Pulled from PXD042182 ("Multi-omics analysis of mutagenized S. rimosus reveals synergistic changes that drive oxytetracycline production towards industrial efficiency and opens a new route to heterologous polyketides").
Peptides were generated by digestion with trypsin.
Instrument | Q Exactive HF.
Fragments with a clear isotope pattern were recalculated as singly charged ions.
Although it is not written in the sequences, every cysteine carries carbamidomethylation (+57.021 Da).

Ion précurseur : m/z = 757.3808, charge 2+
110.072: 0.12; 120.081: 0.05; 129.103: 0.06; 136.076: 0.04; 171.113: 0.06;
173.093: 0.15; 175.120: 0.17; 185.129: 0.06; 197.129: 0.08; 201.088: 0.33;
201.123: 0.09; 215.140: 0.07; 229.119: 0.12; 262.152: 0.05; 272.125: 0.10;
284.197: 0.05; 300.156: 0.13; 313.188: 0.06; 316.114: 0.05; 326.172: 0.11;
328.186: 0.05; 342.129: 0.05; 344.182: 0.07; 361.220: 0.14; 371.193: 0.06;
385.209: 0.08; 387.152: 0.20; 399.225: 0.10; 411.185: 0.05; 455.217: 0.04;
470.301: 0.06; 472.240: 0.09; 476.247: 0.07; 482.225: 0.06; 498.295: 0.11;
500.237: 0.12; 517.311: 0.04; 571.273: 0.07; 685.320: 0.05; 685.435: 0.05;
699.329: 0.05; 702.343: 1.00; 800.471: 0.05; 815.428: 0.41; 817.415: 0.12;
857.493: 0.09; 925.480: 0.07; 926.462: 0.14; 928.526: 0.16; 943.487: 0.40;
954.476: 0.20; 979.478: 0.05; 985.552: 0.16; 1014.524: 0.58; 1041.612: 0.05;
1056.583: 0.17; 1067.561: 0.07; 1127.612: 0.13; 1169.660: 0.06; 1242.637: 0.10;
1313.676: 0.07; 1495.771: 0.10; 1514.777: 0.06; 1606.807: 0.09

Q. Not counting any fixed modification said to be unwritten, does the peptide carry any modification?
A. No, there is none to report.

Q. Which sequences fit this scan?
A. AEADLAQLPEDVSR
Probability correct: 99%
Close rivals: -

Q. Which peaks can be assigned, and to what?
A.
- a2, 173.09
- y1, 175.12
- int. LA, 185.13
- b2, 201.09
- int. DL-CO, 201.12
- int. DL, 229.12
- y2, 262.15
- b3, 272.13
- int. ADL, 300.16
- int. LAQ, 313.19
- int. EAD, 316.11
- int. PED, 342.13
- y3, 361.22
- int. ADLA, 371.19
- b4, 387.15
- int. LPED, 455.22
- a5, 472.24
- y4, 476.25
- b5-H2O, 482.23
- b5, 500.24
- b6, 571.27
- y6-NH3, 685.32
- b7, 699.33
- y6, 702.34
- y7, 815.43
- y8-H2O, 925.48
- y8-NH3, 926.46
- y8, 943.49
- y9, 1014.52
- y10, 1127.61
- y11, 1242.64
- y12, 1313.68